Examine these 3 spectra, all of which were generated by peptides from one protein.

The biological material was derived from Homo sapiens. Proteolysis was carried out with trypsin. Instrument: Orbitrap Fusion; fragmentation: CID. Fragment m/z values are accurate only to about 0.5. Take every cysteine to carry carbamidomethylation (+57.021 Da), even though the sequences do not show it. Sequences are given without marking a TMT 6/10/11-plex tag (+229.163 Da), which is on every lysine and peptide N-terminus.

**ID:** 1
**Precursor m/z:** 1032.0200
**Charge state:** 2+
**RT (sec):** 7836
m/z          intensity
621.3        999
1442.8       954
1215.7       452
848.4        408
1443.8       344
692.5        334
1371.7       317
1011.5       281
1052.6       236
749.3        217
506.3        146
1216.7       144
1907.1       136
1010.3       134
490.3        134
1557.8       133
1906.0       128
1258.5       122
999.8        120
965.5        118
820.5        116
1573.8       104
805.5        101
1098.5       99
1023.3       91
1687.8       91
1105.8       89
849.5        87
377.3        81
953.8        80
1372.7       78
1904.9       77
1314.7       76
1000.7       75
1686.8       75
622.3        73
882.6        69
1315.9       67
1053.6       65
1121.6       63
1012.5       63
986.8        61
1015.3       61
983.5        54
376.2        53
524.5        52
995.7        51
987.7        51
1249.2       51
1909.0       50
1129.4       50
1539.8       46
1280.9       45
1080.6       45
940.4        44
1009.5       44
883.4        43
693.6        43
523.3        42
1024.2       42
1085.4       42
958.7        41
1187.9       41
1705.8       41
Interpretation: FEDAGVYSCIAMNK
Reliability: near certain, 99%
Peak annotations:
mz,ion
621.3,b3 or y3
1442.8,y11
1215.7,y8
848.4,b6
1443.8,y11 M+1
692.5,y4
1371.7,y10
1011.5,b7
1052.6,y7
749.3,b5
506.3,b2
1216.7,y8 M+1
490.3,y2
1557.8,y12
1258.5,b9
965.5,y6
820.5,a6
1573.8,b12
805.5,y5
1098.5,b8
1023.3,parent-H2O^2+
1687.8,b13
849.5,b6 M+1
377.3,b1
1372.7,y10 M+1
1314.7,y9
1686.8,y13
1315.9,y9 M+1
1053.6,y7 M+1
1012.5,b7 M+1
983.5,a7
376.2,y1
1539.8,y12-H2O
1080.6,b8-H2O
693.6,y4 M+1

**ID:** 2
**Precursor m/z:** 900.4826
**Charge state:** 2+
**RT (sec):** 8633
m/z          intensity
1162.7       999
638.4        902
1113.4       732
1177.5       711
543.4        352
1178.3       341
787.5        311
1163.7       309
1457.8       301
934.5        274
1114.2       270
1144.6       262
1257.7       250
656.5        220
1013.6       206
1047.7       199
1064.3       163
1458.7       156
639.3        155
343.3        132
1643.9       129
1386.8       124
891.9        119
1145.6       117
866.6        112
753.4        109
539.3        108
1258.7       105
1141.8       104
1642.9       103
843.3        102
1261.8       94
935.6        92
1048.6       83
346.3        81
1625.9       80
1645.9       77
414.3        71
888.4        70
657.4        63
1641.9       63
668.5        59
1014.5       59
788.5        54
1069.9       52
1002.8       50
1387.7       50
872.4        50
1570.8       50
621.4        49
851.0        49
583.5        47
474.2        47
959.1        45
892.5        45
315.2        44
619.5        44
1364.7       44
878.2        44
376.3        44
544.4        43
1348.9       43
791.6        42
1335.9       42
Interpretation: LAELMFLDVSYNR
Reliability: near certain, 99%
Peak annotations:
mz,ion
1162.7,b8
638.4,y5
543.4,b3
787.5,b5
1163.7,b8 M+1
1457.8,y12
934.5,b6
1144.6,y9
1257.7,y10
656.5,b4
1013.6,y8
1047.7,b7
1458.7,y12 M+1
639.3,y5 M+1
343.3,b1
1386.8,y11
891.9,parent-H2O^2+
1145.6,y9 M+1
866.6,y7
753.4,y6
539.3,y4
1258.7,y10 M+1
1261.8,b9
935.6,b6 M+1
1048.6,b7 M+1
1625.9,b12
414.3,b2
657.4,b4 M+1
1014.5,y8 M+1
788.5,b5 M+1
1387.7,y11 M+1
621.4,y5-NH3
315.2,a1
544.4,b3 M+1
1348.9,b10

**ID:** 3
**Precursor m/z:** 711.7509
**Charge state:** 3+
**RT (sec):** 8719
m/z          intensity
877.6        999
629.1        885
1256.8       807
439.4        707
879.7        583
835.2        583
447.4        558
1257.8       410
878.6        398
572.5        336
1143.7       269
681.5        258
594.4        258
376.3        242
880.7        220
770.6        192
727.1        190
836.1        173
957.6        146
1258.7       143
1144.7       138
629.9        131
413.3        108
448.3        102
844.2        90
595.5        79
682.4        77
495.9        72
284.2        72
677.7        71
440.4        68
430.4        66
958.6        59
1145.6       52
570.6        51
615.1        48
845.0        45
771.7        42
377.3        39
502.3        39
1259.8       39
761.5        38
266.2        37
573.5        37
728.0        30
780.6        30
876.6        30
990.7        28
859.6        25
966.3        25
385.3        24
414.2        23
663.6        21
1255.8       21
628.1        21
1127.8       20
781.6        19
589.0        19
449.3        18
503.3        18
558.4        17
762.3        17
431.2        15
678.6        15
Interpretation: IGLLDSEWIPVSFAK
Reliability: near certain, 99%
Peak annotations:
mz,ion
877.6,y6
629.1,b9^2+
1256.8,b9
439.4,y6^2+
879.7,b14^2+
835.2,b13-H2O^2+
447.4,y2
1257.8,b9 M+1
878.6,y6 M+1
572.5,b8^2+
1143.7,b8
681.5,y4
594.4,y3
376.3,y1
770.6,b12^2+
727.1,b11^2+
957.6,b7
1144.7,b8 M+1
448.3,y2 M+1
844.2,b13^2+
595.5,y3 M+1
682.4,y4 M+1
495.9,y7^2+
677.7,b10^2+
430.4,y2-NH3
958.6,b7 M+1
377.3,y1 M+1
761.5,b12-H2O^2+
780.6,y5
990.7,y7
859.6,y6-H2O
781.6,y5 M+1
431.2,y2-NH3 M+1

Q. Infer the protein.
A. Amphoterin-induced protein 2 (AMIGO2, Q86SJ2).

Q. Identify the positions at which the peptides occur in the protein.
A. IGLLDSEWIPVSFAK (80-94), LAELMFLDVSYNR (191-203), FEDAGVYSCIAMNK (355-368).

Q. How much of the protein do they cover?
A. 8% (42 of 522 residues).